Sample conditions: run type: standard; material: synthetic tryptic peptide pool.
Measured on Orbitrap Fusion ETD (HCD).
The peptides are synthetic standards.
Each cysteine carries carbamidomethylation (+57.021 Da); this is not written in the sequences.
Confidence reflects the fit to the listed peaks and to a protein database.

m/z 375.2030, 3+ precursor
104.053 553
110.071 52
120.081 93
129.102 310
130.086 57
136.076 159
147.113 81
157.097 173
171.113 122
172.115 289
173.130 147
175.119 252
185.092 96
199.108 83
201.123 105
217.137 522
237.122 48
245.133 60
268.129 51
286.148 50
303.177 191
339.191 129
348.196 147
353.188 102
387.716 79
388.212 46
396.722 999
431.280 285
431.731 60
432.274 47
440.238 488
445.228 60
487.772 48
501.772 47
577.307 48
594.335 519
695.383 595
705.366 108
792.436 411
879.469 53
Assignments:
immonium M: 104.05
immonium Y: 136.08
int SP-28: 157.10
int PT-28: 171.11
int LS-28: 173.13
y1: 175.12
int SP: 185.09
int PT: 199.11
int LS: 201.12
a2: 217.14
b2: 245.13
y2-17: 286.15
y2: 303.18
y5-18^2+: 339.19
y5^2+: 348.20
y6-18^2+: 387.72
y6-17^2+: 388.21
y6^2+: 396.72
y7^2+: 440.24
y8-18^2+: 487.77
y4-17: 577.31
y4: 594.34
y5: 695.38
y6: 792.44
y7: 879.47
Suggested sequence: MLSPTYKQR (99%)
Modifications: none
Chemical formula: C49H82N14O14S
Theoretical neutral mass: 1122.5856 Da
Intensity explained: 78%
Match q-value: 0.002
Measured neutral mass: 1122.587 Da